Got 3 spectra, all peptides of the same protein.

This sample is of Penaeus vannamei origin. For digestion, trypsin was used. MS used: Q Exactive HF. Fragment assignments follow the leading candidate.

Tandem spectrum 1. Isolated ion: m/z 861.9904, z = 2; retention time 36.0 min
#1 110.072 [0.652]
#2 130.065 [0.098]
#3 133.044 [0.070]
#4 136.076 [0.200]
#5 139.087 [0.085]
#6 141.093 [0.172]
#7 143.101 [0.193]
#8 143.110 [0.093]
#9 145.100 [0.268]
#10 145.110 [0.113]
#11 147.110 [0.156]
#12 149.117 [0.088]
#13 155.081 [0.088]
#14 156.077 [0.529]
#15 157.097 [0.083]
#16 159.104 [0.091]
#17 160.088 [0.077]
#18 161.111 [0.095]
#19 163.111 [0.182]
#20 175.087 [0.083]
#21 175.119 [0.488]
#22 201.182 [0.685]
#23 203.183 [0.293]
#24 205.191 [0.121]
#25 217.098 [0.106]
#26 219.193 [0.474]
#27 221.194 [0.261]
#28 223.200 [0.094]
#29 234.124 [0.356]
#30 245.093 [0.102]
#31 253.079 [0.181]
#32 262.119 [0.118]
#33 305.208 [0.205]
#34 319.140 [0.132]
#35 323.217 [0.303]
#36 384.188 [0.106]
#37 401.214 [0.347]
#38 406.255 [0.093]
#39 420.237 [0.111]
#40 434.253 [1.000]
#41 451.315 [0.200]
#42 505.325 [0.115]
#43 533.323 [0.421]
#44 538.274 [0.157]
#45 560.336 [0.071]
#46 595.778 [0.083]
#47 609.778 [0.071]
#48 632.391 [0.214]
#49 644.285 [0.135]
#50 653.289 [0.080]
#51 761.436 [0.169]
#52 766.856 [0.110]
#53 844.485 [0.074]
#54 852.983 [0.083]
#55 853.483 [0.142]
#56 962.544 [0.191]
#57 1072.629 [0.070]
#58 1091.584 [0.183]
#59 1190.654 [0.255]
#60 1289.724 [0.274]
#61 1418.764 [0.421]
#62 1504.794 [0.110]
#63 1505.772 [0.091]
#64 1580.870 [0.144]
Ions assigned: 175.119 [y1 +R], 401.214 [y3 +PE], 538.274 [y4 +H], 962.544 [y8], 1091.584 [y9 +E], 1190.654 [y10 +V], 1289.724 [y11 +V], 434.253 [b1 +(itraq8)-E], 533.323 [b2 +V], 632.391 [b3 +V], 761.436 [b4 +E], 1072.629 [b7 +TPL], 384.188 [y3-NH3], 505.325 [a2], 852.983 [p-H2O(2+)], 853.483 [p-NH3(2+)], 110.072 [imm H]
Candidate peptides:
- (itraq8)-EVVETPLLHPER (confident)

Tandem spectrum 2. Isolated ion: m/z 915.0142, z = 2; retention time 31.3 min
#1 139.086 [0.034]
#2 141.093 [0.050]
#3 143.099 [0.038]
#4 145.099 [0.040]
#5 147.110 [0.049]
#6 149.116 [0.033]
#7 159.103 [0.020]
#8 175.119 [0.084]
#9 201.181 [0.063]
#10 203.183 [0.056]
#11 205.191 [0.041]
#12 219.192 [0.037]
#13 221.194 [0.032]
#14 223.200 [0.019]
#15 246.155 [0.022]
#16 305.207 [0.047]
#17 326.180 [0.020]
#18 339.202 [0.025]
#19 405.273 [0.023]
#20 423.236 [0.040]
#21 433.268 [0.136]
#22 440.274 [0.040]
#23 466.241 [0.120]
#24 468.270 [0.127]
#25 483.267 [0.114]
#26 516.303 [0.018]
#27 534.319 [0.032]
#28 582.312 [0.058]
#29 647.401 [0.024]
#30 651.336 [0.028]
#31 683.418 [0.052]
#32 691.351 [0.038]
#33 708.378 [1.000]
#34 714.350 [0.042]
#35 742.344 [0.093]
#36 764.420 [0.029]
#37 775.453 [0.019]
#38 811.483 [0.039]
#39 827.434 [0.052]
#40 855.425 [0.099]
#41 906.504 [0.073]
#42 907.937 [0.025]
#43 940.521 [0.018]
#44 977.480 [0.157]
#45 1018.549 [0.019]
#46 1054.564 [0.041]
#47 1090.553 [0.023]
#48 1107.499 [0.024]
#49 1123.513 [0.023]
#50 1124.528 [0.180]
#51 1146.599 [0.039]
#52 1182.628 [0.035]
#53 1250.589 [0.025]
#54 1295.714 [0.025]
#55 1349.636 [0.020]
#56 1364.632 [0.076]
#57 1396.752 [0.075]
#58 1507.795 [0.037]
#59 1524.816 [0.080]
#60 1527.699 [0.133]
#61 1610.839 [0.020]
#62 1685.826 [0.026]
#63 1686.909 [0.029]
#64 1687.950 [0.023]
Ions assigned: 175.119 [y1 +R], 246.155 [y2 +A], 683.418 [y6], 811.483 [y7 +Q], 940.521 [y8 +E], 1054.564 [y9 +N], 1182.628 [y10 +Q], 1295.714 [y11 +L], 1396.752 [y12 +T], 433.268 [b1 +(itraq8)-Q], 534.319 [b2 +T], 647.401 [b3 +L], 775.453 [b4 +Q], 1018.549 [b6 +NE], 1146.599 [b7 +Q], 516.303 [b2-H2O], 405.273 [a1], 906.504 [p-NH3(2+)]
Candidate peptides:
- (itraq8)-QTLQNEQPLQVAR (confident)

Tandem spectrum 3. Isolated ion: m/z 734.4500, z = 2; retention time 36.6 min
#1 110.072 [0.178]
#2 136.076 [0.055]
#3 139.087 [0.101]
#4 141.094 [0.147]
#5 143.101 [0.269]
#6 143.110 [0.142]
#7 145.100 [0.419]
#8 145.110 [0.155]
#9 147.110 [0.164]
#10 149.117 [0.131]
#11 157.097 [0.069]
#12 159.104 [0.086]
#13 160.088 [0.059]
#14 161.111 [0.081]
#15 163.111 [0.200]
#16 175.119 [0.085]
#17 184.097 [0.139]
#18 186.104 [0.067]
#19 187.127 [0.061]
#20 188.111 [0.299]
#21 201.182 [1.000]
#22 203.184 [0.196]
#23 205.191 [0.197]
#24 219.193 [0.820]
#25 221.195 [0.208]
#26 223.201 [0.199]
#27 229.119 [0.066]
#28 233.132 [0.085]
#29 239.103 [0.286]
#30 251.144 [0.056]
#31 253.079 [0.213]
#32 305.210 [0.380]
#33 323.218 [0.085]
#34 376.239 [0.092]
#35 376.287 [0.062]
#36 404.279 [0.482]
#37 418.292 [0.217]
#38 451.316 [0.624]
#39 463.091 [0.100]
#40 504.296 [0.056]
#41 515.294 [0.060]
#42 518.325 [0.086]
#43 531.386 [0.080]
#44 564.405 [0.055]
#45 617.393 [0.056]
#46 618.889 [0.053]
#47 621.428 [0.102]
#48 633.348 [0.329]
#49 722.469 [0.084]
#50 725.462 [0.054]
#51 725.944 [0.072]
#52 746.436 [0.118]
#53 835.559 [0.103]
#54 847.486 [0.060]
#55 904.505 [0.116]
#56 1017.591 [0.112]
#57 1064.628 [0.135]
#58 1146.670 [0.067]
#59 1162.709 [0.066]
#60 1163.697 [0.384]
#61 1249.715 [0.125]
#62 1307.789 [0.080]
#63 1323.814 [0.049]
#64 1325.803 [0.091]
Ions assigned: 451.316 [y1 +K(itraq8)], 564.405 [y2 +I], 621.428 [y3 +G], 722.469 [y4 +T], 835.559 [y5 +L], 1064.628 [y7 +ND], 404.279 [b1 +(itraq8)-V], 518.325 [b2 +N], 633.348 [b3 +D], 746.436 [b4 +L], 847.486 [b5 +T], 904.505 [b6 +G], 1017.591 [b7 +I], 376.287 [a1], 725.462 [p-H2O(2+)], 725.944 [p-NH3(2+)]
Candidate peptides:
- (itraq8)-VNDLTGIK(itraq8) (confident)

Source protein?
26S proteasome regulatory subunit 7 (C7M84_002649, A0A3R7MC01).

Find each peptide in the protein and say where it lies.
VNDLTGIK (66-73), QTLQNEQPLQVAR (92-104), EVVETPLLHPER (196-207).

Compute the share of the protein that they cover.
Of 440 residues, they cover 33 (8%).